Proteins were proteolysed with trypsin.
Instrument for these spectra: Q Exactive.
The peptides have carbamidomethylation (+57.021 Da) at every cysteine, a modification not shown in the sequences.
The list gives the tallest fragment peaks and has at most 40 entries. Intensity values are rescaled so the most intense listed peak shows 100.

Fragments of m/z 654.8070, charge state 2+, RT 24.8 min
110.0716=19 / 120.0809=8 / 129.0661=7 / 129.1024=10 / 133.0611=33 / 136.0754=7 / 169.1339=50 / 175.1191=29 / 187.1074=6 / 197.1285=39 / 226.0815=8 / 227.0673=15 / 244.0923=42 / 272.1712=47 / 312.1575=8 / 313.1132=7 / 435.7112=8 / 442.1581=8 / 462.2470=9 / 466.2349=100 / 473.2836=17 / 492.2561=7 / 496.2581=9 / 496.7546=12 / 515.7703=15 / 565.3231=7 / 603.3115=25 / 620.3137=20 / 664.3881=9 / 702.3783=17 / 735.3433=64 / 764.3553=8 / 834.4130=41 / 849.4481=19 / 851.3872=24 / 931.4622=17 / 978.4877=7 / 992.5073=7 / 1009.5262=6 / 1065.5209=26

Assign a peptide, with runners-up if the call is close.
DQSEFVAQQEK (near certain, 99%)

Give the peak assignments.
y5+ at 603.3115; y6+ at 702.3783; y7+ at 849.4481; y8+ at 978.4877; y9+ at 1065.5209; b2+ at 244.0923; y1-H2O+ at 129.1024; b2-H2O+ at 226.0815; b2-NH3+ at 227.0673; b3-H2O+ at 313.1132; b4-H2O+ at 442.1581; imm(F) at 120.0809
Probably mixed in: RGHTLVSGGGSVSCMGAVAR, 3+, precursor 653.66. Ions: y1+ at 175.1191; y5+ at 473.2836; b5+ at 565.3231; b6+ at 664.3881; y7+ at 764.3553; y8+ at 851.3872